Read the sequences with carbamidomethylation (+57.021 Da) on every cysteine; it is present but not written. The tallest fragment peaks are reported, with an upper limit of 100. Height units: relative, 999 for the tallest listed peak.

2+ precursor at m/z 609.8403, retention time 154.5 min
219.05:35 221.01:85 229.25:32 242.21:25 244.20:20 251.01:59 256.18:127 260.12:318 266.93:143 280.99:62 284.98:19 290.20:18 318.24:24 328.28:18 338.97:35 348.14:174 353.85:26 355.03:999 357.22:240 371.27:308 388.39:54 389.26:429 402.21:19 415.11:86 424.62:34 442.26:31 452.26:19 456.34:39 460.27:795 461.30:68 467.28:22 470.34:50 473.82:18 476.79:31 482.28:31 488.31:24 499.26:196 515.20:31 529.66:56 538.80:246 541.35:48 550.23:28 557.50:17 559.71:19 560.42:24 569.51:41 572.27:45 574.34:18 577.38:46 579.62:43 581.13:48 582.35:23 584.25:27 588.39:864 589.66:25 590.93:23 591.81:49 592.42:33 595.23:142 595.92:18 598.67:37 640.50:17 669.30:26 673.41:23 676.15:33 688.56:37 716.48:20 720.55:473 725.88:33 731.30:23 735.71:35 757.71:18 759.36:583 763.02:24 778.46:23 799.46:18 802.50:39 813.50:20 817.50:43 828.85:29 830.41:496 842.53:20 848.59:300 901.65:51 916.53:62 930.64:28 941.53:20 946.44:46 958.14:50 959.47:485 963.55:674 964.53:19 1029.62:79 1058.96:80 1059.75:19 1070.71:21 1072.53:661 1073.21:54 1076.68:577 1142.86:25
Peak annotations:
y2-H2O	242.21
b2	256.18
y2	260.12
b3	371.27
y3	389.26
y4-H2O	442.26
y4	460.27
y4+i	461.30
b4	499.26
y9²⁺	538.80
b5-NH3	595.23
y6	720.55
b6	759.36
a7	802.50
b7	830.41
y7	848.59
b8-H2O	941.53
b8	959.47
y8	963.55
y8+i	964.53
b9	1072.53
y9	1076.68
Best hit: [Carbamyl]-VLDQLFAELK (90%)
Formula: C56H91N13O17 | Monoisotopic mass: 1217.6656 Da | Precursor mass error: +0.4 ppm | Matched intensity: 59% | Backbone bonds with an ion: 8 of 9 | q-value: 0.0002

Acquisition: Origin (species): Bacillus subtilis subsp. subtilis str. 168. The sample: strain: 168 trp+; material: cells; extract: Lys-C digest; method: LTQ Orbitrap Elite, CID. The fragments were produced by CID. Expect fragment mass errors of up to 0.5 m/z.